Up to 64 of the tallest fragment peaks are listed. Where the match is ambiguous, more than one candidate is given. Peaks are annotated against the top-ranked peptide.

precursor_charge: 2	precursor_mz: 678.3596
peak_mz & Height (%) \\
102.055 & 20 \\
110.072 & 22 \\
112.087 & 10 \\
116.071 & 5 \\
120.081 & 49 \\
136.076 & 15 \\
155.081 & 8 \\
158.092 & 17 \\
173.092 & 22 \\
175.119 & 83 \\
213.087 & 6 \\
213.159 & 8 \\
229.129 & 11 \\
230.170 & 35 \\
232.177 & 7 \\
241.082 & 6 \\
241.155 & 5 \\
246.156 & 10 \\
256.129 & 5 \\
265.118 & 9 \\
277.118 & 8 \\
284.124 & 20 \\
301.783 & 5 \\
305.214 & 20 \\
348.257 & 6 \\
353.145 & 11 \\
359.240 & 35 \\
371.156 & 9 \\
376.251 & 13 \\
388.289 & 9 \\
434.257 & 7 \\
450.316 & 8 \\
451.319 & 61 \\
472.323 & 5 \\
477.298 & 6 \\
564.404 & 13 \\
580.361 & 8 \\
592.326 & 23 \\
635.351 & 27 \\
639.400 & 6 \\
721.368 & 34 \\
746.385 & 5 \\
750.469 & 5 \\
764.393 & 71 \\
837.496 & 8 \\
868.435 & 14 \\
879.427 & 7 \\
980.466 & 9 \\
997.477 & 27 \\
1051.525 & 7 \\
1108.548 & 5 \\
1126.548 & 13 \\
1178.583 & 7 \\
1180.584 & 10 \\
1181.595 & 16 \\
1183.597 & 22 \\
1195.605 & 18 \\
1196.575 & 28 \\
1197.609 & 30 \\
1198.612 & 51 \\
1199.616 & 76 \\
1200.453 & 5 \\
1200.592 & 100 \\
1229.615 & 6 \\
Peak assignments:
175.119: y1 +R
246.156: y2 +A
359.240: y3 +L
635.351: y5 +FE
764.393: y6 +E
879.427: y7 +D
980.466: y8 +T
376.251: b1 +(tmtpro)-A
477.298: b2 +T
592.326: b3 +D
721.368: b4 +E
868.435: b5 +F
997.477: b6 +E
1181.595: b8 +LA
158.092: y1-NH3
229.129: y2-NH3
746.385: y6-H2O
348.257: a1
102.055: Imm-E
112.087: Imm-R-NH3
120.081: Imm-F
305.214: tag ion
Rank 1: (tmtpro)-ATDEFELAR
Confidence in the match: almost certain, 99%
Modified residues: a TMTpro tag on the N-terminus | Chemical formula: C53[13C]7H95N13[15N]2O20 | Calculated monoisotopic mass: 1354.7053 Da | Precursor mass error: -0.5 ppm | Source protein: Cysteine desulfurase 1, chloroplastic (NFS2, Q93WX6) | Order taken from the database: none

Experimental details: Derived from Arabidopsis thaliana. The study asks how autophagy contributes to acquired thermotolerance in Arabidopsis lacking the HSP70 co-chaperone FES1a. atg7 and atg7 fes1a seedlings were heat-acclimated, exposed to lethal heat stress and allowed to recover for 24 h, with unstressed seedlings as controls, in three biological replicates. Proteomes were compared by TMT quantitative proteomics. Experimental condition: material: seedlings; medium: MS solid medium. The protease used was trypsin. Spectra were acquired by HCD fragmentation; the instrument was Q Exactive HF.